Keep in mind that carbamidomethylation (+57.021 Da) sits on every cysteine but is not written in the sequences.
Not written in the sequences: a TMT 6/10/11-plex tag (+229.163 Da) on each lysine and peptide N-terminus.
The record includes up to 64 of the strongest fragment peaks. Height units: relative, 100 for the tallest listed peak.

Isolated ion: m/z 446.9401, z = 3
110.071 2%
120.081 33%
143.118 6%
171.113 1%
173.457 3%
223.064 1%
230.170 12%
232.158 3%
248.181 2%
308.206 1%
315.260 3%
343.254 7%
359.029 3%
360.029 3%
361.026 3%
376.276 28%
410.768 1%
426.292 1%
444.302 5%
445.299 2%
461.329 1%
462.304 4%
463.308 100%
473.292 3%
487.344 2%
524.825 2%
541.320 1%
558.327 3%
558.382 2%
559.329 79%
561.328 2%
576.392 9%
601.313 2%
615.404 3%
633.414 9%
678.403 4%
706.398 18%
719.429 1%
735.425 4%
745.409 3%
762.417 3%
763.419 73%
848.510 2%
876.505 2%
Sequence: LTDFGLSK, 60% or ITDFGLSK, 35%
Observed mass: 1337.798 Da
Annotation, taking the likeliest candidate: 120.081 -> F immonium; 143.118 -> internal GL-CO; 171.113 -> internal GL; 230.170 -> cleaved tag; 232.158 -> y2^2; 308.206 -> y4-H2O^2; 315.260 -> a1; 343.254 -> b1; 376.276 -> y1; 426.292 -> b2-H2O; 444.302 -> b2; 445.299 -> y2-H2O; 463.308 -> y2; 541.320 -> b3-H2O; 558.382 -> y3-H2O; 559.329 -> b3; 576.392 -> y3; 615.404 -> y4-H2O; 633.414 -> y4; 678.403 -> a4; 706.398 -> b4; 735.425 -> a5; 745.409 -> b5-H2O; 763.419 -> b5; 848.510 -> a6; 876.505 -> b6

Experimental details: Taxonomy: Homo sapiens. Recorded for this sample: material: sperm from semen; clinical group: normal. The proteins were cleaved with trypsin. Instrument: Orbitrap Fusion (fragmentation by HCD).